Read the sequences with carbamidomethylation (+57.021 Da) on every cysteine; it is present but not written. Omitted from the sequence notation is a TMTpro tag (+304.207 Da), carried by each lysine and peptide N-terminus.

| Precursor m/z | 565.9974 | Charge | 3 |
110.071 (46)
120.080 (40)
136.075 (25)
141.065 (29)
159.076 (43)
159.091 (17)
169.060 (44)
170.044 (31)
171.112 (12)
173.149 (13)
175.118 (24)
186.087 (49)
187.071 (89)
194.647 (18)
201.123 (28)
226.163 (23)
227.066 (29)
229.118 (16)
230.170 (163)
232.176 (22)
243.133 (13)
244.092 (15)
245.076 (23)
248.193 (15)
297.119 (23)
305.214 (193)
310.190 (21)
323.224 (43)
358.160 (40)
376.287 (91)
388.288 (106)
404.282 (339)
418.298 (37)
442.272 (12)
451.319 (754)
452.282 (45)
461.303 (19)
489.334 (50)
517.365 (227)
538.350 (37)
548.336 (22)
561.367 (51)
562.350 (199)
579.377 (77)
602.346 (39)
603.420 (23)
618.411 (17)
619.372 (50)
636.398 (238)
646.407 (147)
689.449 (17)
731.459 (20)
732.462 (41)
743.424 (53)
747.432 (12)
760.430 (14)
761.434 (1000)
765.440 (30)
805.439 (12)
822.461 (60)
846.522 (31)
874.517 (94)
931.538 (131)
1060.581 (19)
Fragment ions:
int(GE-CO)	159.076
int(GE-H2O)	169.060
int(LG)	171.112
int(GQ)	186.087
int(GE)	187.071
int(DL-CO)	201.123
y1++	226.163
int(ED-H2O)	227.066
int(DL)	229.118
int(LE)	243.133
int(GEG)	244.092
int(ED)	245.076
whole tag	305.214
y3-NH3++	310.190
int(LED)	358.160
a1	376.287
b1	404.282
y1	451.319
b2	517.365
y2-H2O	561.367
y2-NH3	562.350
y2	579.377
a3	618.411
y3-NH3	619.372
y3	636.398
b3	646.407
b4-H2O	743.424
y4-H2O	747.432
b4	761.434
y4	765.440
y5-NH3	805.439
y5	822.461
a5	846.522
b5	874.517
b6	931.538
b7	1060.581
Best hit: VLEDLGEGQK (almost certain, 99%)
Modified residues: only the fixed ones; Calculated monoisotopic mass: 1694.9700 Da; Precursor error: +0.2 ppm; Intensity explained: 81%; Bond coverage: 9 of 9; Observed mass: 1694.970 Da; Residues whose order the peaks leave open: none

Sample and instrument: Organism(s): Mus musculus. The sample: material: chondrocytes; extract: total protein (unenriched); fraction: 12. The protease used was trypsin. Mass spectrometer: Orbitrap Fusion Lumos.